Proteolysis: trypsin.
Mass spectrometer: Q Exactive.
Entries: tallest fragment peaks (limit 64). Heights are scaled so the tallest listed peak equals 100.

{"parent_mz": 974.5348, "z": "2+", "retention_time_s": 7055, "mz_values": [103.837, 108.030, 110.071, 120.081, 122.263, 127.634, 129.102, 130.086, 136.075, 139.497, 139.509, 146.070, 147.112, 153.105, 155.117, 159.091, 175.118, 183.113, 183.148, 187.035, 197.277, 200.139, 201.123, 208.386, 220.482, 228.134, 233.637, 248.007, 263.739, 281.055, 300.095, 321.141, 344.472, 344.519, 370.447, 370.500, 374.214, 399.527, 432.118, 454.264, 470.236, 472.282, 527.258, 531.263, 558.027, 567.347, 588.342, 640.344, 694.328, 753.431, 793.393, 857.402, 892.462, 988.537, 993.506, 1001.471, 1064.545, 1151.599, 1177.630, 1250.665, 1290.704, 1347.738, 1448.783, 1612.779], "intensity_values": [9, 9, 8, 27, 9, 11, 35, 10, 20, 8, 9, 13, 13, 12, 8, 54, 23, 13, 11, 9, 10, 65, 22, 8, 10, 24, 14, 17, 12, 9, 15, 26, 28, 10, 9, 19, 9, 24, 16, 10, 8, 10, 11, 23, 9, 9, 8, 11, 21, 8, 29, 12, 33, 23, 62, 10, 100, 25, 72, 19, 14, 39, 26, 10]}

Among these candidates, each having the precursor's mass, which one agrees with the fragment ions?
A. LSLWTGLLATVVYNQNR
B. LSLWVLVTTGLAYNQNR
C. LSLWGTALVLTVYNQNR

Answer: A
Matched ions (b and y): 12 for A, 5 for B and 7 for C.

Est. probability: 0.99
Identified fragments: y9 at 1064.545; y10 at 1177.630; y8 at 993.506; immonium W at 159.091; y12 at 1347.738; y7 at 892.462; y6 at 793.393; y13 at 1448.783; y1 at 175.118; y4 at 531.263; b2 at 201.123; y5 at 694.328; immonium Y at 136.075; y11 at 1290.704; b2-18 at 183.113; b6-18 at 640.344; b7-18 at 753.431